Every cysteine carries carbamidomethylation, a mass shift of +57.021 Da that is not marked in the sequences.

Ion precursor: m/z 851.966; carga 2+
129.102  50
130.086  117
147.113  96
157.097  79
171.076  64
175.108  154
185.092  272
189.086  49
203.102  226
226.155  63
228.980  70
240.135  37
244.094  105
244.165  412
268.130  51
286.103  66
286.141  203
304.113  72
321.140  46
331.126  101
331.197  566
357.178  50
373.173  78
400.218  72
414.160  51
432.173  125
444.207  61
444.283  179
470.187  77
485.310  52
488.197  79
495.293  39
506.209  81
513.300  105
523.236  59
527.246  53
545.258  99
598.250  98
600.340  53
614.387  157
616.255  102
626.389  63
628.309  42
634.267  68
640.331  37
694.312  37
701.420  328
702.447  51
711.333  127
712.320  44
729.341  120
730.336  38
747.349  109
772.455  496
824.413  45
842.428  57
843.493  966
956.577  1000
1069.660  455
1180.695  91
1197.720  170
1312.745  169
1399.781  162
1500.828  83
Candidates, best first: {"TTTSDQLLAASGIISPK": 0.99}
Mods: none | Theoretical neutral mass: 1701.9149 Da | Bond coverage: 14 of 16 | Measured neutral mass: 1701.917 Da | Residues the ladder does not order: G12-I13
Peak identities:
129.102  50 y1-H2O
130.086  117 y1-NH3
147.113  96 y1
157.097  79 ?
171.076  64 int. TS-H2O
175.108  154 a2
185.092  272 b2-H2O
189.086  49 int. TS
203.102  226 b2
226.155  63 y2-H2O
228.980  70 ?
240.135  37 ?
244.094  105 int. DQ
244.165  412 y2
268.130  51 ?
286.103  66 int. TSD-H2O
286.141  203 b3-H2O
304.113  72 int. TSD
321.140  46 ?
331.126  101 int. SDQ
331.197  566 y3
357.178  50 int. DQL
373.173  78 b4-H2O
400.218  72 ?
414.160  51 ?
432.173  125 int. TSDQ
444.207  61 int. SDQL
444.283  179 y4
470.187  77 ?
485.310  52 ?
488.197  79 b5-H2O
495.293  39 ?
506.209  81 b5
513.300  105 ?
523.236  59 ?
527.246  53 ?
545.258  99 ?
598.250  98 ?
600.340  53 ?
614.387  157 y6
616.255  102 b6-H2O
626.389  63 ?
628.309  42 ?
634.267  68 b6
640.331  37 ?
694.312  37 ?
701.420  328 y7
702.447  51 ?
711.333  127 ?
712.320  44 ?
729.341  120 b7-H2O
730.336  38 ?
747.349  109 b7
772.455  496 y8
824.413  45 ?
842.428  57 b8-H2O
843.493  966 y9
956.577  1000 y10
1069.660  455 y11
1180.695  91 y12-NH3
1197.720  170 y12
1312.745  169 y13
1399.781  162 y14
1500.828  83 y15

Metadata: Sample conditions: organism: Metallosphaera javensis; material: whole cells; treatment: none (host monoculture). The proteins were cleaved with trypsin. Precursors were fragmented using HCD; instrument: Orbitrap Exploris 480.